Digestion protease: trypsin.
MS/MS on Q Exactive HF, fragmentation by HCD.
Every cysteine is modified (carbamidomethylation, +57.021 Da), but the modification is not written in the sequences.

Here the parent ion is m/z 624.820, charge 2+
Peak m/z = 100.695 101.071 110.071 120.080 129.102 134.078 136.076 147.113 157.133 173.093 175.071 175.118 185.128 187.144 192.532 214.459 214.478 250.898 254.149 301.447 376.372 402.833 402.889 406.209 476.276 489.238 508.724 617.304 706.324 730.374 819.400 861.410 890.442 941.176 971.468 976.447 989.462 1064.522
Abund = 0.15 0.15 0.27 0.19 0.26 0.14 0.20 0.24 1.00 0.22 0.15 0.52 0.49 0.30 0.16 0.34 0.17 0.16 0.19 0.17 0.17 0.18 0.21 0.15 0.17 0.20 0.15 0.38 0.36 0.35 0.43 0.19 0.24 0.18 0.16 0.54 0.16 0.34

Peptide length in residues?
Residue count: 12.

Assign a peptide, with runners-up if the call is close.
  ALSSALDDTEVK (0.99)

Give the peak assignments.
147.113	y1
476.276	y4
706.324	y6
819.400	y7
890.442	y8
489.238	y9(2+)
1064.522	y10
185.128	b2
129.102	y1-H2O
254.149	b3-H2O
157.133	a2

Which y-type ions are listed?
y1, y4, y6, y7, y8, y9 and y10.